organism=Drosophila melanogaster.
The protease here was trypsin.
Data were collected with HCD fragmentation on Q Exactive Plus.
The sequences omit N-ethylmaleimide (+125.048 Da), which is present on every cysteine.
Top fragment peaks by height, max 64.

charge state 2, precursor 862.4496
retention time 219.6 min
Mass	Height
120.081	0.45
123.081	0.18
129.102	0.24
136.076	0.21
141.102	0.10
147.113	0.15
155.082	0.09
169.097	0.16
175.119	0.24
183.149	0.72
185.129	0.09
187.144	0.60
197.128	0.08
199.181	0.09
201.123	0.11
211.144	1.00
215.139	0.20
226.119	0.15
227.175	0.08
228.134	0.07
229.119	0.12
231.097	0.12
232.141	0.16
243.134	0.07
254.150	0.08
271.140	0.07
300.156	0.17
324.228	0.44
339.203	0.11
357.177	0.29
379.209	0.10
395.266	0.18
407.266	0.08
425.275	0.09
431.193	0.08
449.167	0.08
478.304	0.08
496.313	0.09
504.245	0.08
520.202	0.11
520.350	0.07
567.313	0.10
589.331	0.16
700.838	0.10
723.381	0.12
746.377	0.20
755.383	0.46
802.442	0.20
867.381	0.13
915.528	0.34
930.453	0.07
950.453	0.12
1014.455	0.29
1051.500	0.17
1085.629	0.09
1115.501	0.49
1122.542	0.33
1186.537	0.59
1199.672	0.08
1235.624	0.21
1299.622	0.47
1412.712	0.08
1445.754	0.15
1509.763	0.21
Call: TIPLLATFCM[Oxidation]LFGR
Conf.: 99%
Mods: oxidation on M10; Molecular formula: C80H126N18O20S2; Calculated mass: 1722.8837 Da; Error: +0.5 ppm; Bonds covered: 10 of 13; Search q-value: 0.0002; From protein: Ubiquitin-protein ligase E3C (Dmel\CG3356, Q9W196); Protein positions: 539-552; Organism: Drosophila melanogaster; Residues whose order the peaks leave open: T1-I2, C9-L11
Marked peaks: 120.081 imm. F | 175.119 y(1) | 187.144 a(2) | 197.128 b(2)-H2O | 215.139 b(2) | 232.141 y(2) | 324.228 internal-IPL | 379.209 y(3) | 395.266 internal-PLLA | 407.266 b(4)-H2O | 425.275 b(4) | 496.313 internal-PLLAT | 520.350 b(5)-H2O | 723.381 y(12)-CH4SO^2+ | 746.377 y(12)-H2O^2+ | 755.383 y(12)^2+ | 867.381 y(6) | 950.453 y(7)-CH4SO | 1014.455 y(7) | 1051.500 y(8)-CH4SO | 1115.501 y(8) | 1122.542 y(9)-CH4SO | 1186.537 y(9) | 1235.624 y(10)-CH4SO | 1299.622 y(10) | 1412.712 y(11) | 1445.754 y(12)-CH4SO | 1509.763 y(12)